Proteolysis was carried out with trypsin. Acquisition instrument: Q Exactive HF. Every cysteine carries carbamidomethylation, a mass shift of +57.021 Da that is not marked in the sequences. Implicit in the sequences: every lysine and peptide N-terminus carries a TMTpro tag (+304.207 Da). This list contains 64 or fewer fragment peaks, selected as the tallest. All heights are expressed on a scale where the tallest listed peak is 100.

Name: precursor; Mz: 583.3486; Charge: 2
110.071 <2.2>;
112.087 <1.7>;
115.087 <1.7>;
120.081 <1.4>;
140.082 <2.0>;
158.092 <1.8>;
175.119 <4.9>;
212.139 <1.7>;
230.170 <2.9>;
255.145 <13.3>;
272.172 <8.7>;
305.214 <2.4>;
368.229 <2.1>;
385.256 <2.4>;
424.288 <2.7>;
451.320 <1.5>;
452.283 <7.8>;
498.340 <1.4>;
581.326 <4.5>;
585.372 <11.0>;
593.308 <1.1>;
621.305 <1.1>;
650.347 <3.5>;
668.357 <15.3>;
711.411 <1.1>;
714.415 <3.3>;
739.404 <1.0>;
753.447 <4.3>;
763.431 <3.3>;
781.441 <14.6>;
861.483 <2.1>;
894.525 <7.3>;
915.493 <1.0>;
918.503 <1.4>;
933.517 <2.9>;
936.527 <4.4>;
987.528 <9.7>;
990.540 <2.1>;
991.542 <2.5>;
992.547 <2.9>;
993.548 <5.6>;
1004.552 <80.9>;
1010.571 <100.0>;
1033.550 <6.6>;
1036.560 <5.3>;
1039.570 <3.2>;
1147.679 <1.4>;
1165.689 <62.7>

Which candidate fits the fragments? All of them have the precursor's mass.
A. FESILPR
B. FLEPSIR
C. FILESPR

Candidate A. Looking at matched b and y ions, we get 11 for A, 3 for B and 5 for C.

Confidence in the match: almost certain
Ion assignments: {"y1": 175.119, "y2": 272.172, "y3": 385.256, "y4": 498.340, "y5": 585.372, "y6": 714.415, "b1": 452.283, "b2": 581.326, "b3": 668.357, "b4": 781.441, "b5": 894.525, "y1-NH3": 158.092, "y2-NH3": 255.145, "y3-NH3": 368.229, "b3-H2O": 650.347, "b4-H2O": 763.431, "a1": 424.288, "a4": 753.447, "parent": 1165.689, "imm(R-NH3)": 112.087, "imm(F)": 120.081, "whole tag": 305.214}